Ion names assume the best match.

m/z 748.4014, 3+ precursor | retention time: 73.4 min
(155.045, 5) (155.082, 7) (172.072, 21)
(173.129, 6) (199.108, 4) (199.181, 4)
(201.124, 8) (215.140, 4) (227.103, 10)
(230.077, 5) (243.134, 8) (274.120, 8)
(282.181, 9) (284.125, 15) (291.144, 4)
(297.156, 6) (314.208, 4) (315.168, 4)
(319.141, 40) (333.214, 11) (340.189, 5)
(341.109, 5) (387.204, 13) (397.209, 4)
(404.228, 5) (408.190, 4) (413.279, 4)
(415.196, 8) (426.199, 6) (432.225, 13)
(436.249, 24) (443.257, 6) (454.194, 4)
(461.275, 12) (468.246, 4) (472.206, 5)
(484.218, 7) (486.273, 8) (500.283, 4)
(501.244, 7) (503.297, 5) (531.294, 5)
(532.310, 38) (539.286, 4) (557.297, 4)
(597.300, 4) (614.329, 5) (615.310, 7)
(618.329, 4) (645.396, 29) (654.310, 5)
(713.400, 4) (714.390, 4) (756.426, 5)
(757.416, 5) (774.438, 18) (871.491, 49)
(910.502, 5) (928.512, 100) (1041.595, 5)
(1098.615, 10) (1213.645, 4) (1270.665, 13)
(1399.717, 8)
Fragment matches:
mz,ion
333.214,y3 +SVK
461.275,y4 +Q
532.310,y5 +A
645.396,y6 +I
774.438,y7 +E
871.491,y8 +P
436.249,y8++
928.512,y9 +G
1041.595,y10 +I
1098.615,y11 +G
1213.645,y12 +D
1270.665,y13 +G
1399.717,y14 +E
172.072,b2 +GN
319.141,b3 +F
432.225,b4 +L
531.294,b5 +V
618.329,b6 +S
756.426,y7-H2O
757.416,y7-NH3
910.502,y9-H2O
155.045,b2-NH3
415.196,b4-NH3
713.400,b7-H2O
714.390,b7-NH3
291.144,a3
404.228,a4
503.297,a5
155.082,internal GP
173.129,internal SL-CO
199.108,internal PE-CO
201.124,internal SL
215.140,internal IE-CO
227.103,internal PE
230.077,internal GDG
243.134,internal IE
284.125,internal GPE
297.156,internal QSV-H2O
314.208,internal SLI
315.168,internal QSV
340.189,internal PEI
397.209,internal IGPE
413.279,internal LVSL
539.286,internal PEIAQ
Best match: GNFLVSLIEGDGIGPEIAQSVK, 0.99
Chemical formula: C100H163N25O33; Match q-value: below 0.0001; Protein's organism: Gibberella zeae; Observed mass: 2242.182 Da; Stretches of unproven order: G1-N2, S20-K22

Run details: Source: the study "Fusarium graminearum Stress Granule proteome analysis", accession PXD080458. The sample was taken from Fusarium graminearum. Stress granule-enriched fraction separated by SDS-PAGE; bands excised and trypsin digested; EASY-nLC-1000 with PepMap C18, 90 min gradient; Q Exactive, positive mode, data-dependent top-10 HCD. Sample conditions: extract: stress granule-enriched fraction. Cleaved with trypsin. Acquired on Q Exactive.